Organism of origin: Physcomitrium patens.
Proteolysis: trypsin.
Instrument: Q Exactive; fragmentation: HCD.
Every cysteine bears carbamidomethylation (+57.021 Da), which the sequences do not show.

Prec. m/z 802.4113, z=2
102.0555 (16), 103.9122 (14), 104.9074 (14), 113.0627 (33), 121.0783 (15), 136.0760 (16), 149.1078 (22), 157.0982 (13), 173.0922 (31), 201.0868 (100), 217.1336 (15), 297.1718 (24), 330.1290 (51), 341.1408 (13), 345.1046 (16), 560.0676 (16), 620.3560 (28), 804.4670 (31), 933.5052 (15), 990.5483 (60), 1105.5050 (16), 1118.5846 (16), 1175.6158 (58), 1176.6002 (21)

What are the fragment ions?
620.3560  y5
804.4670  y7
933.5052  y8
990.5483  y9
1118.5846  y10
1175.6158  y11
201.0868  b2
330.1290  b3
173.0922  a2
157.0982  internal-VG
102.0555  immonium E

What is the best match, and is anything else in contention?
AEEVGQGEAIAFNLR - 99%

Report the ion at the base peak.
m/z 201.0868 is b2: the first 2 residues (AE), charge 1+.

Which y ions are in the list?
y5, y7, y8, y9, y10 and y11.

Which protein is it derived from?
acetyl-CoA carboxytransferase (LOC112275096, A0A2K1IMA2), residues 259 to 273.

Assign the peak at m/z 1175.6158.
m/z 1175.6158 represents y11, namely the last 11 residues (GQGEAIAFNLR), charge 1+.